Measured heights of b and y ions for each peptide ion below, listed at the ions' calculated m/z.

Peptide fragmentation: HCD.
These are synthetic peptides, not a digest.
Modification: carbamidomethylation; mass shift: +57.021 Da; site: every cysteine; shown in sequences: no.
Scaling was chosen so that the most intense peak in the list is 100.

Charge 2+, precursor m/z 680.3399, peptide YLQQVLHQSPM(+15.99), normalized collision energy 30
166.053; 9 <y1>
263.106; 100 <y2>
277.155; 54 <b2>
350.138; 12 <y3>
405.213; 55 <b3>
478.197; 19 <y4>
533.272; 32 <b4>
542.266; 10 <y9++>
549.291; 2 <b9++>
598.808; 5 <y10++>
615.255; 12 <y5>
632.340; 6 <b5>
728.340; 15 <y6>
745.424; 4 <b6>
827.408; 12 <y7>
882.483; 22 <b7>
955.467; 34 <y8>
1010.542; 6 <b8>
1083.525; 29 <y9>
1097.574; 18 <b9>
1196.609; 5 <y10>

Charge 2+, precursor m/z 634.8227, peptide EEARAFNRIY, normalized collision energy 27
182.081; 7 <y1>
259.092; 4 <b2>
295.165; 3 <y2>
451.266; 2 <y3>
486.231; 5 <b4>
487.744; 31 <b8++>
505.780; 100 <y8++>
544.286; 15 <b9++>
565.309; 3 <y4>
570.301; 24 <y9++>
704.336; 2 <b6>
712.378; 6 <y5>
783.415; 12 <y6>
818.379; 2 <b7>

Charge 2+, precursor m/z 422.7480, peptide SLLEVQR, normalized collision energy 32
175.119; 14 <y1>
201.123; 31 <b2>
303.178; 7 <y2>
314.207; 2 <b3>
322.690; 1 <y5++>
402.246; 35 <y3>
531.289; 56 <y4>
644.373; 100 <y5>
757.457; 1 <y6>

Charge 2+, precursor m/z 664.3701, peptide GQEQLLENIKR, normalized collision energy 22
175.119; 59 <y1>
186.087; 60 <b2>
303.214; 28 <y2>
315.130; 29 <b3>
416.298; 6 <y3>
443.188; 20 <b4>
507.309; 37 <y8++>
530.341; 44 <y4>
556.273; 38 <b5>
571.830; 100 <y9++>
635.859; 16 <y10++>
659.383; 77 <y5>
669.357; 29 <b6>
772.468; 90 <y6>
798.399; 15 <b7>
885.552; 50 <y7>
912.442; 4 <b8>
1013.610; 26 <y8>
1025.526; 14 <b9>
1142.653; 35 <y9>
1153.621; 7 <b10>

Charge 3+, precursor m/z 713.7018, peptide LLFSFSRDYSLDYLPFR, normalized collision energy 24
175.119; 2 <y1>
210.124; 1 <y3++>
227.175; 33 <b2>
348.197; 2 <y5++>
374.244; 4 <b3>
419.240; 31 <y3>
461.276; 2 <b4>
462.253; 2 <y7++>
505.769; 1 <y8++>
532.324; 10 <y4>
565.287; 2 <b9++>
608.803; 3 <b10++>
695.376; 22 <b6>
722.865; 12 <y11++>
804.391; 4 <b13++>
810.414; 24 <y6>
839.915; 13 <y13++>
883.431; 30 <y14++>
923.499; 5 <y7>
956.965; 100 <y15++>
966.504; 2 <b8>
1010.531; 5 <y8>
1013.507; 9 <y16++>
1129.568; 3 <b9>
1216.600; 6 <b10>
1444.711; 4 <b12>
1607.774; 2 <b13>

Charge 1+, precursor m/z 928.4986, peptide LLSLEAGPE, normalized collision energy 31
227.175; 22 <b2>
245.113; 100 <y2>
302.135; 42 <y3>
314.207; 33 <b3>
373.172; 21 <y4>
502.214; 11 <y5>
556.334; 11 <b5>
627.371; 9 <b6>
684.393; 5 <b7>

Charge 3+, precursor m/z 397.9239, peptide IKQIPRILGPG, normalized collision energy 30
173.092; 100 <y2>
230.114; 21 <y3>
242.186; 29 <b2>
368.745; 36 <b6++>
370.245; 21 <b3>
425.287; 26 <b7++>
481.829; 5 <b8++>
483.329; 5 <b4>
510.340; 55 <b9++>
539.840; 1 <y10++>
580.382; 7 <b5>
612.383; 1 <y6>
709.436; 12 <y7>
736.483; 5 <b6>
822.520; 3 <y8>
849.567; 6 <b7>

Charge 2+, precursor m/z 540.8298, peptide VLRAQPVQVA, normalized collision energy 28
189.123; 38 <y2>
213.160; 2 <b2>
284.682; 3 <b5++>
317.182; 12 <y3>
333.208; 22 <b6++>
382.742; 32 <b7++>
440.298; 2 <b4>
446.772; 100 <b8++>
496.306; 36 <b9++>
513.303; 12 <y5>
568.357; 43 <b5>
665.409; 2 <b6>
764.478; 40 <b7>
868.500; 1 <y8>
892.536; 60 <b8>

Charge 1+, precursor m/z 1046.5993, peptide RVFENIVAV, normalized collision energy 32
256.177; 15 <b2>
532.288; 100 <b4>
646.331; 43 <b5>
759.415; 26 <b6>
858.483; 40 <b7>
929.520; 69 <b8>

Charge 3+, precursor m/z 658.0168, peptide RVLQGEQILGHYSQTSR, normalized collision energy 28
175.119; 13 <y1>
256.177; 2 <b2>
262.151; 3 <y2>
342.195; 18 <b6++>
363.199; 3 <y3>
369.261; 10 <b3>
406.225; 28 <b7++>
439.709; 58 <y7++>
462.767; 17 <b8++>
468.220; 39 <y8++>
491.257; 8 <y4>
497.319; 14 <b4>
519.309; 3 <b9++>
524.762; 30 <y9++>
547.819; 2 <b10++>
554.341; 7 <b5>
578.289; 58 <y5>
581.304; 10 <y10++>
616.349; 38 <b11++>
645.333; 9 <y11++>
683.383; 35 <b6>
697.881; 15 <b12++>
738.365; 3 <y13++>
741.353; 86 <y6>
805.426; 4 <b14++>
811.442; 77 <b7>
855.950; 3 <b15++>
878.411; 32 <y7>
899.466; 5 <b16++>
908.471; 8 <y16++>
924.526; 57 <b8>
935.433; 100 <y8>
1037.610; 22 <b9>
1048.517; 38 <y9>
1094.632; 49 <b10>
1161.601; 6 <y10>

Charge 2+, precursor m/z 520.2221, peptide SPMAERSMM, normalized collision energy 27
150.058; 20 <y1>
185.092; 30 <b2>
281.099; 3 <y2>
316.133; 7 <b3>
336.660; 2 <b6++>
380.176; 7 <b7++>
387.170; 7 <b4>
428.180; 11 <y7++>
445.697; 6 <b8++>
476.706; 100 <y8++>
516.212; 2 <b5>
524.232; 10 <y4>
653.275; 35 <y5>
672.313; 4 <b6>
724.312; 96 <y6>
759.345; 9 <b7>
855.352; 96 <y7>
890.386; 16 <b8>
952.405; 5 <y8>

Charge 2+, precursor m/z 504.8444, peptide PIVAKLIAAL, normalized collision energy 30
132.102; 33 <y1>
203.139; 34 <y2>
211.144; 100 <b2>
274.176; 10 <y3>
310.213; 21 <b3>
368.260; 5 <b7++>
381.250; 13 <b4>
387.260; 3 <y4>
403.779; 9 <b8++>
439.297; 18 <b9++>
500.344; 3 <y5>
509.345; 11 <b5>
622.429; 17 <b6>
628.439; 10 <y6>
699.476; 34 <y7>
735.513; 17 <b7>
798.545; 98 <y8>
806.550; 23 <b8>
877.587; 16 <b9>
911.629; 18 <y9>

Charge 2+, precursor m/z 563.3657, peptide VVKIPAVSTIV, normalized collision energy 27
118.086; 10 <y1>
199.144; 23 <b2>
231.170; 59 <y2>
327.239; 10 <b3>
332.218; 4 <y3>
354.244; 35 <b7++>
397.760; 8 <b8++>
419.250; 10 <y4>
440.323; 28 <b4>
448.284; 24 <b9++>
464.297; 3 <y9++>
504.826; 7 <b10++>
537.376; 1 <b5>
608.413; 14 <b6>
686.408; 18 <y7>
707.481; 42 <b7>
794.513; 17 <b8>
799.492; 10 <y8>
895.561; 100 <b9>
927.587; 25 <y9>
1008.645; 10 <b10>

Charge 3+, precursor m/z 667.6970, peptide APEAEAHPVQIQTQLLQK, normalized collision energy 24
147.113; 24 <y1>
169.097; 39 <b2>
275.171; 10 <y2>
298.140; 17 <b3>
369.177; 10 <b4>
451.722; 20 <b9++>
486.298; 12 <y8++>
498.219; 7 <b5>
501.340; 5 <y4>
515.751; 41 <b10++>
572.293; 10 <b11++>
636.323; 10 <b12++>
648.388; 22 <y11++>
706.315; 17 <b7>
730.446; 32 <y6>
752.436; 10 <y13++>
807.418; 10 <b15++>
816.957; 32 <y14++>
852.476; 46 <y15++>
858.504; 39 <y7>
902.437; 15 <b9>
916.997; 100 <y16++>
965.523; 17 <y17++>
971.588; 20 <y8>
1030.495; 10 <b10>
1099.647; 22 <y9>
1143.579; 10 <b11>
1295.768; 7 <y11>